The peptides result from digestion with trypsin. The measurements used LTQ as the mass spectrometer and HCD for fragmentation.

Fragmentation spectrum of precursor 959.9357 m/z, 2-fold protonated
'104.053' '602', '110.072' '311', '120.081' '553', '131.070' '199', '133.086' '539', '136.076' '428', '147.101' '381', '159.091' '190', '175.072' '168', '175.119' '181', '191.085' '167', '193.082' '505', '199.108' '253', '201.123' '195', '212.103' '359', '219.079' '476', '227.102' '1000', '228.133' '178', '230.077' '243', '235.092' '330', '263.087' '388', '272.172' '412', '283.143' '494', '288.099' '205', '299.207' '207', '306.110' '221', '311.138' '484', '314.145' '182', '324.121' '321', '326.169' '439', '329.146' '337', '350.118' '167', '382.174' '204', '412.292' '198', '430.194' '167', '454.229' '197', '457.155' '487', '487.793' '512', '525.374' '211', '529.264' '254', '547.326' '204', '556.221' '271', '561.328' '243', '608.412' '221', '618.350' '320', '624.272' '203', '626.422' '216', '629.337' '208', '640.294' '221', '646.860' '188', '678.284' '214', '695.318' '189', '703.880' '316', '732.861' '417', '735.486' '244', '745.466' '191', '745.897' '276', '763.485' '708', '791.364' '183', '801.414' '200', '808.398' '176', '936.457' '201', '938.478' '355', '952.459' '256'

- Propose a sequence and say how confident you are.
  - YFANQALQSIDNVMMSS | 99%

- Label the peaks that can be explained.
  104.053 → imm(M)
120.081 → imm(F)
193.082 → y2+
283.143 → a2+
311.138 → b2+
136.076 → imm(Y)
329.146 → internal-DNV
324.121 → y3+
306.110 → y3-H2O+
678.284 → b6-NH3+
382.174 → b3+
624.272 → b5+
936.457 → b8+
695.318 → b6+
791.364 → b7-NH3+
314.145 → internal-ANQ
808.398 → b7+
175.072 → y2-H2O+
430.194 → internal-SIDN
350.118 → internal-MMS